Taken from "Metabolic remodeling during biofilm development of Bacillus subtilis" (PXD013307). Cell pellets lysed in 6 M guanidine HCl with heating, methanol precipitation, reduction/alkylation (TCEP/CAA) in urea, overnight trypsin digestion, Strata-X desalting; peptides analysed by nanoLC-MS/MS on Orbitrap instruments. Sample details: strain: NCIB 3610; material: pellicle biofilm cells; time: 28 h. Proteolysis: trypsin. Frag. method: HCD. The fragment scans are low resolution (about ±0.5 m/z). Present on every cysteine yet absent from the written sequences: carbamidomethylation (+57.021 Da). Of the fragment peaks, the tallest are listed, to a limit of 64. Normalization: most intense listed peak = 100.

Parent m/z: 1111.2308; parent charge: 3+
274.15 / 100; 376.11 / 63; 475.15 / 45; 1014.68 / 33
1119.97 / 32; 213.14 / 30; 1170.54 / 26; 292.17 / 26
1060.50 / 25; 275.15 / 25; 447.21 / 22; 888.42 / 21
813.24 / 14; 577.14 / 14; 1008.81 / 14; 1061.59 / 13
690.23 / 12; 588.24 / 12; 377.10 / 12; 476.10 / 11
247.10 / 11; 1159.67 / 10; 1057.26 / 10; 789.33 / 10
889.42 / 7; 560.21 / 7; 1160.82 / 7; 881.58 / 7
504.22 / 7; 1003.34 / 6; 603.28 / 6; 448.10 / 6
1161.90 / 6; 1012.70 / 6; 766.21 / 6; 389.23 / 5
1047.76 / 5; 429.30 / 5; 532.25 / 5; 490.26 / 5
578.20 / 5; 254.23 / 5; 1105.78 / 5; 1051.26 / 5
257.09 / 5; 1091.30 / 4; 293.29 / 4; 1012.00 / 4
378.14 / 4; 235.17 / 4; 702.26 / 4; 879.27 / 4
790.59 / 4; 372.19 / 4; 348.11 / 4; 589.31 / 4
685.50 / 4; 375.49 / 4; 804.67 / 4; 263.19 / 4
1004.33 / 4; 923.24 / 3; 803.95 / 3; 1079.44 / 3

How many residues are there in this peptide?
31 amino acid residues.

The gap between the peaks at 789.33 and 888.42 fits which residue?
They sit 99.09 apart, and that matches valine (V) (residue mass 99.07).

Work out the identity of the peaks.
y2	274.15
y4	490.26
y5	577.14
y6	690.23
y7	789.33
y8	888.42
y10	1060.50
y11	1159.67
y15++	813.24
y16+++	588.24
y19++	1012.00
y22++	1119.97
y23++	1170.54
b2	292.17
b4	504.22
b6	766.21
b7	879.27
y2-NH3	257.09
y5-NH3	560.21
y5 13C	578.20
y8 13C	889.42
y10 13C	1061.59
y11 13C	1160.82

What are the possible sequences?
YKPDYVINTGSAGGFHHTLNVGDVVISTDVR
P(correct): 0.99

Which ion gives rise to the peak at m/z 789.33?
The annotation at m/z 789.33 is y7, which stands for the last 7 residues (VISTDVR), charge 1+.